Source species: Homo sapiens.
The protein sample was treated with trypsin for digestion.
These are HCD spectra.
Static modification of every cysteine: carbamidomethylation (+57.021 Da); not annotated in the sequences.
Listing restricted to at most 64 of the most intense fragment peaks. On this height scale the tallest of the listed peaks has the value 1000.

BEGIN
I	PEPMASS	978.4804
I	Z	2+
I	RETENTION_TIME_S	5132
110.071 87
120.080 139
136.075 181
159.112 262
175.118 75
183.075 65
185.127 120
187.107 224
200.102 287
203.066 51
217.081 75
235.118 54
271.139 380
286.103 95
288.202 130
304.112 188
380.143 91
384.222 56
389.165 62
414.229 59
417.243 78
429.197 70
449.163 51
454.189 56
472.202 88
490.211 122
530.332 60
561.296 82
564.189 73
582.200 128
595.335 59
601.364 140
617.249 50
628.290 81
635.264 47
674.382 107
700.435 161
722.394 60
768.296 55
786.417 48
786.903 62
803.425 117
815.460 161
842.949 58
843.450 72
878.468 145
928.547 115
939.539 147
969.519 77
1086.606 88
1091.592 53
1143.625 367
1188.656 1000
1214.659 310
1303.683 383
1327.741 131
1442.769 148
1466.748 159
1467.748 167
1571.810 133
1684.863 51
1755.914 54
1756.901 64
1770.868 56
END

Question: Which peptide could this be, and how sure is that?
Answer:
  SVSDTYDPYLDVALEIR [confident]

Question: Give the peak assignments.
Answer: 175.118 is y1 | 288.202 is y2 | 417.243 is y3 | 530.332 is y4 | 601.364 is y5 | 700.435 is y6 | 815.460 is y7 | 928.547 is y8 | 1091.592 is y9 | 1188.656 is y10 | 1303.683 is y11 | 1466.748 is y12 | 187.107 is b2 | 389.165 is b4 | 490.211 is b5 | 768.296 is b7 | 472.202 is b5-H2O | 635.264 is b6-H2O | 159.112 is a2 | 185.127 is AL internal | 203.066 is SD internal | 217.081 is DT internal | 286.103 is SDT-H2O internal | 304.112 is SDT internal | 380.143 is DTY internal | 136.075 is Imm-Y | 1467.748 is y12 M+1

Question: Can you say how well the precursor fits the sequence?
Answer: Taking 978.4835 as the calculated m/z, the error equals -3.1 ppm.

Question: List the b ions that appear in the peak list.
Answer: b2, b4, b5 and b7.